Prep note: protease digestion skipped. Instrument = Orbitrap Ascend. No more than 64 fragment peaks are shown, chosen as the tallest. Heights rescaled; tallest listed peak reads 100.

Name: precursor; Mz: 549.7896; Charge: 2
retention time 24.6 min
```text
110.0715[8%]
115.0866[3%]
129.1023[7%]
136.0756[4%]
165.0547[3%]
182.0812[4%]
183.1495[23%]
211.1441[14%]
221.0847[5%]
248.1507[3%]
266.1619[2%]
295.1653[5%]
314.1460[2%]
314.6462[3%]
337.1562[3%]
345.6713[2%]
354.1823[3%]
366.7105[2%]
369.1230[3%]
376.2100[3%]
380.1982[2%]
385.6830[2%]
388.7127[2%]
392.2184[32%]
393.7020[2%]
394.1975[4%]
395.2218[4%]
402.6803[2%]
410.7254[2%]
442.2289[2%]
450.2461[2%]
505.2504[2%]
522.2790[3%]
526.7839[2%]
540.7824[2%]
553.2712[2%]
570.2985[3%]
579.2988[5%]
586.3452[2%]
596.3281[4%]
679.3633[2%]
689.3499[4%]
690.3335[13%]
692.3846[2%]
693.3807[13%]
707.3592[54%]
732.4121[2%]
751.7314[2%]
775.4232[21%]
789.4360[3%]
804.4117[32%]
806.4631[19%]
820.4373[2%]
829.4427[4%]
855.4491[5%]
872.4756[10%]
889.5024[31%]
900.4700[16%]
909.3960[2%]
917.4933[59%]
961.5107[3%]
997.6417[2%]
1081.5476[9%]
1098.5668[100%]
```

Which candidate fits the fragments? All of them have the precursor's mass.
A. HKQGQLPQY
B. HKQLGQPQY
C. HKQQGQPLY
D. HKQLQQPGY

C

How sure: 99%
Ions assigned: y(1) = 182.0812; y(2) = 295.1653; y(3) = 392.2184; y(8) = 961.5107; b(2) = 266.1619; b(4) = 522.2790; b(5) = 579.2988; b(6) = 707.3592; b(6)++ = 354.1823; b(7) = 804.4117; b(8) = 917.4933; b(2)-H2O = 248.1507; b(3)-H2O = 376.2100; b(4)-NH3 = 505.2504; b(6)-H2O = 689.3499; b(6)-NH3 = 690.3335; b(6)-NH3++ = 345.6713; b(7)-H2O++ = 393.7020; b(7)-NH3++ = 394.1975; b(8)-NH3 = 900.4700; b(8)-H2O++ = 450.2461; a(6) = 679.3633; a(8) = 889.5024; parent-H2O++ = 540.7824; parent = 1098.5668; int. PL-CO = 183.1495; int. PL = 211.1441; int. QQG = 314.1460; imm. H = 110.0715; imm. Y = 136.0756